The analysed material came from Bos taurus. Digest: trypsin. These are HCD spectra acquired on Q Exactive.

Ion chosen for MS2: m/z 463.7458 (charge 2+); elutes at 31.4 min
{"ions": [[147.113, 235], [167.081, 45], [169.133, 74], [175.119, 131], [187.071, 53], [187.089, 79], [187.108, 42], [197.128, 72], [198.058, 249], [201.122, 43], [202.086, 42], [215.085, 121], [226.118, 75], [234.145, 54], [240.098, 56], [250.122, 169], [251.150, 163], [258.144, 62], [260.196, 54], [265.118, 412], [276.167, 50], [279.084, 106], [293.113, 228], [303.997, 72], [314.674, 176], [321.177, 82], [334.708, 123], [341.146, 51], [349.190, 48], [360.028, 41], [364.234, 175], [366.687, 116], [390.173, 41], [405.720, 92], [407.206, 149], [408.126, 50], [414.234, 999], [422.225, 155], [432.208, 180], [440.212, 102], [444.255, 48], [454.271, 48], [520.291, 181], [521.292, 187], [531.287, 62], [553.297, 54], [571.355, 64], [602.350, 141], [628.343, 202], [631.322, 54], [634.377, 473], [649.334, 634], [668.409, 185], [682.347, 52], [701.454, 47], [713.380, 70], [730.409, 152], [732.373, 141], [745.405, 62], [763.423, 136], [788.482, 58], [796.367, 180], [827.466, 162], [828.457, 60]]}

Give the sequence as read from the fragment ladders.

The precursor sits at m/z 463.7458 with charge 2+, so the neutral mass is 925.477 Da.

From the C-terminus, the y series, with water plus one proton (19.018) as its origin:
y1 147.113: +128.095 = K
y2 234.145: +87.032 = S
y3 321.177: +87.032 = S
y4 422.225: +101.048 = T
y5 521.292: +99.067 = V
y6 634.377: +113.085 = L/I
y7 763.423: +129.046 = E
Delta (MH+ - last y): 163.06 = Y

This spectrum was matched to YELVTSSK, which has a computed mass of 925.476 Da. The steps do not tell L from I, so the letters chosen there are not shown by the ladders.

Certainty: 0.99
Fragment assignments:
ion	m/z
y6	634.377
a2	265.118
y1	147.113
b2	293.113
y5	521.292
y4	422.225
y7	763.423
y3	321.177
y7-H2O	745.405
y2	234.145
Apparently also in the isolation window: MM[+15.9949]EIMTR/2 at m/z 464.21, with y1 175.119, y2 276.167, b2 279.084, y3 407.206, b3 408.126, y4 520.291, y5 649.334, y6 796.367